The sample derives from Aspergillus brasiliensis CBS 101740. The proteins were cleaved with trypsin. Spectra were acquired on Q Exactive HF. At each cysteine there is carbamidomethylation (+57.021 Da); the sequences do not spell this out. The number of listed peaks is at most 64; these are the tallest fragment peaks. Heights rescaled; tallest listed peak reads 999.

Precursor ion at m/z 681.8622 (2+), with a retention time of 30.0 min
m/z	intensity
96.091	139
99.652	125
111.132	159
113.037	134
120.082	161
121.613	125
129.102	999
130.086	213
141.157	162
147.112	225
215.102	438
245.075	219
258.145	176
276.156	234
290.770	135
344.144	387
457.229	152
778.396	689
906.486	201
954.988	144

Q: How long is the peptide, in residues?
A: It has 11 residues.

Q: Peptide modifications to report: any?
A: None to report.

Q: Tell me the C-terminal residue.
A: Lysine, i.e. K.

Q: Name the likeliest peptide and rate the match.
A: VDELKPEYIEK - 0.99

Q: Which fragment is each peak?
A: 147.112 is y1; 276.156 is y2; 778.396 is y6; 906.486 is y7; 215.102 is b2; 344.144 is b3; 457.229 is b4; 129.102 is y1-H2O; 130.086 is y1-NH3; 258.145 is y2-H2O; 245.075 is int. DE

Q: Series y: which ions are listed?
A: y1, y2, y6 and y7.